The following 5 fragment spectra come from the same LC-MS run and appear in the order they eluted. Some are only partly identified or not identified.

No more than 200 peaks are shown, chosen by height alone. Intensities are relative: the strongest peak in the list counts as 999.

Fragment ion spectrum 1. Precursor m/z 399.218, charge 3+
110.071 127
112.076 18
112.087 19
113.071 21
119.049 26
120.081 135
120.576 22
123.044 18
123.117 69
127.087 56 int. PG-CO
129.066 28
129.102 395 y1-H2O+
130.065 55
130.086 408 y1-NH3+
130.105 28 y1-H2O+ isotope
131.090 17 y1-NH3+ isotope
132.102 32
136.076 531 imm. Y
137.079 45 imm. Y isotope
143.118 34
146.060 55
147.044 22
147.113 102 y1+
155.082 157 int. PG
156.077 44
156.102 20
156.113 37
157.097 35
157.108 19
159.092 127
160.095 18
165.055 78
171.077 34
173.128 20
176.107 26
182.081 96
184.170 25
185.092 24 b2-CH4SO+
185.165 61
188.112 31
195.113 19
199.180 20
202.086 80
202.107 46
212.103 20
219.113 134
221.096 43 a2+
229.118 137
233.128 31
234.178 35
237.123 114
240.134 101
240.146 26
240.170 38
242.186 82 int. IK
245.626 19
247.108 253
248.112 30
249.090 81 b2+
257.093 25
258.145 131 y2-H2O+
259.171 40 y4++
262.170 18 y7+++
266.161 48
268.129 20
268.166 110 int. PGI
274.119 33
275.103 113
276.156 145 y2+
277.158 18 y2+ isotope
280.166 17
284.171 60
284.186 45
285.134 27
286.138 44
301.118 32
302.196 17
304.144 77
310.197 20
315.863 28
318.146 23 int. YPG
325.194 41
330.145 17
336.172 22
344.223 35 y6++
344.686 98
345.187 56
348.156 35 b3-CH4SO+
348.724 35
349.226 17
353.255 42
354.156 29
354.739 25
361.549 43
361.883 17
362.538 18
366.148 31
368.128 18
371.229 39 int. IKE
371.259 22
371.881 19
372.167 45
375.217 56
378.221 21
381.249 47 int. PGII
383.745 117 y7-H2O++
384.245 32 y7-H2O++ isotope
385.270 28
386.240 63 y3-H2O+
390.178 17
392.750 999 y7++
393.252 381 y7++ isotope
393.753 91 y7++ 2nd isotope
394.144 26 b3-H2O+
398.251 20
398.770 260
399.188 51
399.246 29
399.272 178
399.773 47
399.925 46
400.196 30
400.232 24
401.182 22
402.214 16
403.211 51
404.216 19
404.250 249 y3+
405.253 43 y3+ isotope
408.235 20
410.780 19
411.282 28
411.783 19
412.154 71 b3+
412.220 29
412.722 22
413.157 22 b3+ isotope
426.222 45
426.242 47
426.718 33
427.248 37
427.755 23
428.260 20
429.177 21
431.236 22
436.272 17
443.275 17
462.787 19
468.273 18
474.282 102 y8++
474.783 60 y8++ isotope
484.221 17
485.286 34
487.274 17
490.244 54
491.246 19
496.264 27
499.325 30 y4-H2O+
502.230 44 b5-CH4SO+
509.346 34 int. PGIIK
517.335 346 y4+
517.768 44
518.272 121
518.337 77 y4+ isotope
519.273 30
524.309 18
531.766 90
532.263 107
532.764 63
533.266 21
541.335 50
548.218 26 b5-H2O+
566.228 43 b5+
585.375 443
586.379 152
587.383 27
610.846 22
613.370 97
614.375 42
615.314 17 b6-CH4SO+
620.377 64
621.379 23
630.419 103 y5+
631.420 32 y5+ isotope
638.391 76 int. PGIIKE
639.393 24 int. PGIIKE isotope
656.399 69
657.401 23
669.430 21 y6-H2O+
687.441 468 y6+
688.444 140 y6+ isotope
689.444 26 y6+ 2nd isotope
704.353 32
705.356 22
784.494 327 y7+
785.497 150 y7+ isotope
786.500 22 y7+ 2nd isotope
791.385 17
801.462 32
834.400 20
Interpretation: M[Oxidation]TYPGIIKEK (99%)
Calculated monoisotopic mass: 1194.6318 Da
Backbone bonds with an ion: 8 of 9
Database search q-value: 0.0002

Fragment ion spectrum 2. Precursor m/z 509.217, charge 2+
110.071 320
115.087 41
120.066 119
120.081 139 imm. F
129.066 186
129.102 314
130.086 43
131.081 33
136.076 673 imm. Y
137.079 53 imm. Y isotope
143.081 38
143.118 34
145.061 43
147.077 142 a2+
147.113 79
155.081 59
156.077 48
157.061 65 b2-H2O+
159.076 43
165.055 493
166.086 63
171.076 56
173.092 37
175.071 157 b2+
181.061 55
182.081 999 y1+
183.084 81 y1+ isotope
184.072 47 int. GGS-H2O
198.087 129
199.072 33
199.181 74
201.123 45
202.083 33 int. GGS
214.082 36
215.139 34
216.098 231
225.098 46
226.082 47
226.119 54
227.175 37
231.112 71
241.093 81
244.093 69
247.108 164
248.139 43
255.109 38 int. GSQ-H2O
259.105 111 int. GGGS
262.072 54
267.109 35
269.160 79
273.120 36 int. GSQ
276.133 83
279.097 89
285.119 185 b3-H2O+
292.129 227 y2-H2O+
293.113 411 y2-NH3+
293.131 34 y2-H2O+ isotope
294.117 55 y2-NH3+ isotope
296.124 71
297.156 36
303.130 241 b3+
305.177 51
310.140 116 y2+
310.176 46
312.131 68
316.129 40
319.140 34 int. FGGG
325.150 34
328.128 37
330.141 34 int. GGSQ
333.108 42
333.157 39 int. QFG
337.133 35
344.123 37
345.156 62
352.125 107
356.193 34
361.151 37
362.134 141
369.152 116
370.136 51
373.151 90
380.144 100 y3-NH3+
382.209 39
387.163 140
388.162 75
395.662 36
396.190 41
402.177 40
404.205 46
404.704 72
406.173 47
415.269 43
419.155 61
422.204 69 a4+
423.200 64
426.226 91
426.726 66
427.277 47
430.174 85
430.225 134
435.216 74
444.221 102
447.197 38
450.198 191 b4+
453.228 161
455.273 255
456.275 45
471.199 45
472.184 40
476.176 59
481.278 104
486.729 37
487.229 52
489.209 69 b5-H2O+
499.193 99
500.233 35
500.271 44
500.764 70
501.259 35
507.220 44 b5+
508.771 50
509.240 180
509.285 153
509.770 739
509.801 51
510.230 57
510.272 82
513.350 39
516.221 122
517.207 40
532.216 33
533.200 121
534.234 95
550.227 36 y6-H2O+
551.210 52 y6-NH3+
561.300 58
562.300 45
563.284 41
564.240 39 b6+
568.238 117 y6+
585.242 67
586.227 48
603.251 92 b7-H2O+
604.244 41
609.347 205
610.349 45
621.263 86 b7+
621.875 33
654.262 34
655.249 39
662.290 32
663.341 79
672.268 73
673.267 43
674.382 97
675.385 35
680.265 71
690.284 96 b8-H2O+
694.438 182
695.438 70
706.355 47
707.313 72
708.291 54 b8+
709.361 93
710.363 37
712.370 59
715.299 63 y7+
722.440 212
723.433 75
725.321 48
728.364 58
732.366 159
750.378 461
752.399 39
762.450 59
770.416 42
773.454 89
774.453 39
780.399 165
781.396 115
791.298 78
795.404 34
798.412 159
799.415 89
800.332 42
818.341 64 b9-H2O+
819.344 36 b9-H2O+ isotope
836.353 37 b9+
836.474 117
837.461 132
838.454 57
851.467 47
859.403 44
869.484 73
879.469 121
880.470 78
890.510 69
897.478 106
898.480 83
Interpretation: SSQFGGGSQY (99%)
Calculated monoisotopic mass: 1016.4199 Da
Backbone bonds with an ion: 8 of 9
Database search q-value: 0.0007

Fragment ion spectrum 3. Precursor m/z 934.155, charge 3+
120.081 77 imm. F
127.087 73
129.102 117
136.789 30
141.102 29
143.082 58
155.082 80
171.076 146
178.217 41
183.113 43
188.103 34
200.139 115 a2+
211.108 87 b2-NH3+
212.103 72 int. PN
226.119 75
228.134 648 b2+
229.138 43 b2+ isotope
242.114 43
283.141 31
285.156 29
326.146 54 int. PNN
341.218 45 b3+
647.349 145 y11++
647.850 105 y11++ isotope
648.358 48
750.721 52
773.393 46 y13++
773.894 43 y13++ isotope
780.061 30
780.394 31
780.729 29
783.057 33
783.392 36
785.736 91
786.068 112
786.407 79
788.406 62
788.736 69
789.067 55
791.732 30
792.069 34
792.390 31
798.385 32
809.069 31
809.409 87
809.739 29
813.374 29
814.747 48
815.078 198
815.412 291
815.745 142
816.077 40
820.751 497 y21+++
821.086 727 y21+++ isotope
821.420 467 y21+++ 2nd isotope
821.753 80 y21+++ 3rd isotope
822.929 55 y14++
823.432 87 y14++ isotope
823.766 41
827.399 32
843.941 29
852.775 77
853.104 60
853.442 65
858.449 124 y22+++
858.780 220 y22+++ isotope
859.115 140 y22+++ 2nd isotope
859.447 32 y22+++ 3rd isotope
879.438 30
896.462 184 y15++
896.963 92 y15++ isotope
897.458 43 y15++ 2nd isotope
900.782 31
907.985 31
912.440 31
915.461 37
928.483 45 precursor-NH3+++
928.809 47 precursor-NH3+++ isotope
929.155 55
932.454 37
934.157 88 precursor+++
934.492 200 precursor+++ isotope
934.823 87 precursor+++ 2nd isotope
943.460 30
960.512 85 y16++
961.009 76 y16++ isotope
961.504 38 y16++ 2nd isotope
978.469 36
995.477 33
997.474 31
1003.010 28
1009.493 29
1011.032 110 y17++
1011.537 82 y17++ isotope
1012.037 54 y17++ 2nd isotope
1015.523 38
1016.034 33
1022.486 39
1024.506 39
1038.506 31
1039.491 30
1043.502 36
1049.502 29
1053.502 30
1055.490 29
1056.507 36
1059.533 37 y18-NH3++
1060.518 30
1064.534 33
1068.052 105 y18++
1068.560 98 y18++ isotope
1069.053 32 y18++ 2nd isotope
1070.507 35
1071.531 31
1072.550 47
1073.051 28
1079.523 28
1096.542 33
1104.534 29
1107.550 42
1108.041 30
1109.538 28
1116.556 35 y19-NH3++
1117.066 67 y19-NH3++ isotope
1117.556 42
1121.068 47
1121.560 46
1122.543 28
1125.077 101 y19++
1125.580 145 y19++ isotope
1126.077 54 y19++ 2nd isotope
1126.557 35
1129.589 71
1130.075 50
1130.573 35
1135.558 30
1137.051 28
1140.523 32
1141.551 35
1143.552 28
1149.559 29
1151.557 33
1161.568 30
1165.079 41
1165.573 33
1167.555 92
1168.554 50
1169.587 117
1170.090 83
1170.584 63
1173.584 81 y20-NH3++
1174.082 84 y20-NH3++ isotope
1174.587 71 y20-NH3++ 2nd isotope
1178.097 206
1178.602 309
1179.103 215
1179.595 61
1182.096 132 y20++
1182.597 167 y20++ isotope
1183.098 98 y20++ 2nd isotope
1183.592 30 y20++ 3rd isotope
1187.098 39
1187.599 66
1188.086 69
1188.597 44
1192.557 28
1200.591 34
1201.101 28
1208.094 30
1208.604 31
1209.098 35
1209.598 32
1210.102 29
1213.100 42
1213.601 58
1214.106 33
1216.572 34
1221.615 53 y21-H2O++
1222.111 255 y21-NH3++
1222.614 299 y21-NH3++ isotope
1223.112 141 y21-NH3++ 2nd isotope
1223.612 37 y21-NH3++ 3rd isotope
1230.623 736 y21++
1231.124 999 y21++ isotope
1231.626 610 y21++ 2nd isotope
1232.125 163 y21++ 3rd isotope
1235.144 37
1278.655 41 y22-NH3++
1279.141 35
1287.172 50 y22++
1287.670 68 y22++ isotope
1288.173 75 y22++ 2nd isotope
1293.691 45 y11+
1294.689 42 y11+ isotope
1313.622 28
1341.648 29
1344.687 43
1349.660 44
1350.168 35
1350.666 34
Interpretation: INLPNNNTKFVHDNYVIRRTAVDS (90%)
Calculated monoisotopic mass: 2799.4416 Da
Backbone bonds with an ion: 11 of 23
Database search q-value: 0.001

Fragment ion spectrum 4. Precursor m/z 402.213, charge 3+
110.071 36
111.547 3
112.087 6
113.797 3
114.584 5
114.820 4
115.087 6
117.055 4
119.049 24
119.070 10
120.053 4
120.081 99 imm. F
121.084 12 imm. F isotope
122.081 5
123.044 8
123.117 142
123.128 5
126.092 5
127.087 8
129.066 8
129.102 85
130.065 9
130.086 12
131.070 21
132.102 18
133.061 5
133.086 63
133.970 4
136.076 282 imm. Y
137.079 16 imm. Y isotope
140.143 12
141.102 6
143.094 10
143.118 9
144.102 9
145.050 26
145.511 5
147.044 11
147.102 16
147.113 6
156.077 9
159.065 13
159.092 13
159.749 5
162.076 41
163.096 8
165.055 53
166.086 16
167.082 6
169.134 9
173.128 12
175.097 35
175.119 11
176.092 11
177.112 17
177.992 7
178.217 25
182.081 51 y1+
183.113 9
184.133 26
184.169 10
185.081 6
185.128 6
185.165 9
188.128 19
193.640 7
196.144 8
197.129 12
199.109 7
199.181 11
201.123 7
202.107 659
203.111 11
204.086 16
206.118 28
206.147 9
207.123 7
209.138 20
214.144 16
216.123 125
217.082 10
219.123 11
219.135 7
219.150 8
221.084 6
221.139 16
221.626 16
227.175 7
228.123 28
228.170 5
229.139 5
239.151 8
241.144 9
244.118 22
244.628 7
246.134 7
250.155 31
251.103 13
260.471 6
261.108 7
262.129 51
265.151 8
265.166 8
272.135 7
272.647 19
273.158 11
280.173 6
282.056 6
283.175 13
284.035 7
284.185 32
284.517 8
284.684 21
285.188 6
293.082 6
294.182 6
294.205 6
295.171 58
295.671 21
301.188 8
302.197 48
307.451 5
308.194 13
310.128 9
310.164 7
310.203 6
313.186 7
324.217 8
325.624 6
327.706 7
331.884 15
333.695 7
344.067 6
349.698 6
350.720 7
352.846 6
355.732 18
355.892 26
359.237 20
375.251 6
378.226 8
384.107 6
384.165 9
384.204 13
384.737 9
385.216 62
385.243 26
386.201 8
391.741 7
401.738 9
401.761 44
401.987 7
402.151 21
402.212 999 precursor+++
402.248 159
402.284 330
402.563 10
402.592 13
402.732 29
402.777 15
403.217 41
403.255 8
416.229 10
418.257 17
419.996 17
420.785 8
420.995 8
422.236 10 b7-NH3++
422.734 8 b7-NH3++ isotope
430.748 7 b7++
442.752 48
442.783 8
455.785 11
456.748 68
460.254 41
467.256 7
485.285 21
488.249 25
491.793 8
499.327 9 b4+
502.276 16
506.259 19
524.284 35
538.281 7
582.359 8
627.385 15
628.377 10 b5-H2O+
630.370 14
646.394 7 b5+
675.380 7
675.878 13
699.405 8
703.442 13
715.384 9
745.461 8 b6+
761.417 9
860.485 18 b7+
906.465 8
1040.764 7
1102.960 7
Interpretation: KLKEFVDYY (80%); or none of these (20%)

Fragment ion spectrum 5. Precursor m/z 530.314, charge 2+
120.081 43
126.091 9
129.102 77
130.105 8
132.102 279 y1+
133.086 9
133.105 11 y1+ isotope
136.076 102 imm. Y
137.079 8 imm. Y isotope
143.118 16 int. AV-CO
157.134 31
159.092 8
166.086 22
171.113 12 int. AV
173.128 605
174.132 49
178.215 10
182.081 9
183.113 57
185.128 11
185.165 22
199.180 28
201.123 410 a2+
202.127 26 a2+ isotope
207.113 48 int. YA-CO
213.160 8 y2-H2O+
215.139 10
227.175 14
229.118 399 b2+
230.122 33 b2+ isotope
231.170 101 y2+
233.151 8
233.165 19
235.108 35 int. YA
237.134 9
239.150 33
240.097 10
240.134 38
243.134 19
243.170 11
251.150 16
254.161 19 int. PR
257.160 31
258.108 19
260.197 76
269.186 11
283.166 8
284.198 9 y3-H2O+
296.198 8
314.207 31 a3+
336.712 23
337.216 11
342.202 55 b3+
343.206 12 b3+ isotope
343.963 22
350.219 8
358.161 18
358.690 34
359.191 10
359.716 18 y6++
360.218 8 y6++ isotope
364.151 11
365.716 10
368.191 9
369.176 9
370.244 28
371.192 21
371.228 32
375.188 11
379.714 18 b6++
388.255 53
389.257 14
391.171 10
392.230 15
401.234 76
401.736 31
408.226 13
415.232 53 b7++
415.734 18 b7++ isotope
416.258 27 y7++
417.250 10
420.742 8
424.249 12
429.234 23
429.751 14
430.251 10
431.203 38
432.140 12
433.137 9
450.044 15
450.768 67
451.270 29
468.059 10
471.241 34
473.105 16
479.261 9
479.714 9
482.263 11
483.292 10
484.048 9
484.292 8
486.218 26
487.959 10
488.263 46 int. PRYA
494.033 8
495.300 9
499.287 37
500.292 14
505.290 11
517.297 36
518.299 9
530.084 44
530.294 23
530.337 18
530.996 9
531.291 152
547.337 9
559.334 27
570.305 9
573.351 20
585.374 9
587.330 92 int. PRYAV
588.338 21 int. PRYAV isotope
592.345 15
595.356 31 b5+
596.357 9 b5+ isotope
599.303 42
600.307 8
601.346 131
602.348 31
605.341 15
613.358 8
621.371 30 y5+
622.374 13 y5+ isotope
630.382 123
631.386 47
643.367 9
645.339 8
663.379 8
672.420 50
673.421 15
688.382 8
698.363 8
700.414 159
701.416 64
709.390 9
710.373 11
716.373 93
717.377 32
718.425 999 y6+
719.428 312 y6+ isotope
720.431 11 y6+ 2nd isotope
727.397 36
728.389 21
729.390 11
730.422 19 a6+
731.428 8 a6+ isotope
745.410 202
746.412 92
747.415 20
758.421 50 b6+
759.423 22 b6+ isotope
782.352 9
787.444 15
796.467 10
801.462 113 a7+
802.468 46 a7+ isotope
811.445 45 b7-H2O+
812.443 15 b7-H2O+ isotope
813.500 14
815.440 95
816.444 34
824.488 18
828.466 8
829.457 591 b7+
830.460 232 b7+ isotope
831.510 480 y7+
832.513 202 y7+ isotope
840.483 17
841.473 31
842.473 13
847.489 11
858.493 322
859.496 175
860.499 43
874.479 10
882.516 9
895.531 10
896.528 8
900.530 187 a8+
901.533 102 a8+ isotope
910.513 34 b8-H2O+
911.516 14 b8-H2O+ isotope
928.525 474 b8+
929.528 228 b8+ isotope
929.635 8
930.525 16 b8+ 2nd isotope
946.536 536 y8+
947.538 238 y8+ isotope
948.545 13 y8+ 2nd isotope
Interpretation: IDLPRYAVL (99%)
Calculated monoisotopic mass: 1058.6124 Da
Backbone bonds with an ion: 8 of 8
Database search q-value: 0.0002
Probably mixed in: SLLDLEQKL (2+), giving 260.20 y2+, 388.26 y3+, 429.23 b4+, 517.30 y4+, 630.38 y5+, 745.41 y6+, 858.49 y7+

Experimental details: Sample source (organism): Homo sapiens. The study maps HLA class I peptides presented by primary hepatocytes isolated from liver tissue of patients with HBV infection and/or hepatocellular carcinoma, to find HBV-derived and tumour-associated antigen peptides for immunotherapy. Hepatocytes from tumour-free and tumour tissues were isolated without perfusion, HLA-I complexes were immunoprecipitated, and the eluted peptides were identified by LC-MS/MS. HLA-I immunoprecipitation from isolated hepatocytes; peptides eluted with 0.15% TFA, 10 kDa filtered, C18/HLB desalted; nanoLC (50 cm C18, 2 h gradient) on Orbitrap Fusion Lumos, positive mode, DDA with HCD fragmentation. Sample conditions: extract: HLA-I bound peptides (immunoprecipitation). Was there a digestion step? No, the peptides were measured without protease treatment. These are HCD spectra acquired on Orbitrap Fusion Lumos.